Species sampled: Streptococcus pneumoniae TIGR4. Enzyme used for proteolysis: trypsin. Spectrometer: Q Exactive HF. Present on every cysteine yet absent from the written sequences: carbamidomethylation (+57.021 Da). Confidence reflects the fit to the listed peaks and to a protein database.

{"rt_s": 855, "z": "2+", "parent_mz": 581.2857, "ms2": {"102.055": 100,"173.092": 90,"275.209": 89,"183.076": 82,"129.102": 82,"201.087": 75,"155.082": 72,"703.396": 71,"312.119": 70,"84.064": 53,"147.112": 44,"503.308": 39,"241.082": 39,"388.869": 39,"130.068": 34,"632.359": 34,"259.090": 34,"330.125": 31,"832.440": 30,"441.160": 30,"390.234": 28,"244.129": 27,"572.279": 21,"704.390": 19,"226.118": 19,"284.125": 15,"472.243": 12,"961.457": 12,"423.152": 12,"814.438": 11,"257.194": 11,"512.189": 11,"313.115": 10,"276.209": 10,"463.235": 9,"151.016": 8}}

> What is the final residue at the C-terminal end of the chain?
That is lysine (K).

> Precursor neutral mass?
1160.557 Da, the result of (m/z minus 1.00728) times 2.

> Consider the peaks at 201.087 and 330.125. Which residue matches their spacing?
That is a gap of 129.038, so it matches glutamate (E) (residue mass 129.043).

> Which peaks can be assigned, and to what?
147.112  y1
275.209  y2
390.234  y3
632.359  y5
703.396  y6
832.440  y7
201.087  b2
330.125  b3
129.102  y1-H2O
257.194  y2-H2O
472.243  y8-H2O^2+
183.076  b2-H2O
312.119  b3-H2O
441.160  b4-H2O
102.055  a1
173.092  a2
572.279  precursor-H2O^2+
241.082  internal EE-H2O
244.129  internal DK
259.090  internal EE

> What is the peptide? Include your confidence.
{"EAEEAELDKK": "confident, 99%"}

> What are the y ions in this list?
y1, y2, y3, y5, y6 and y7.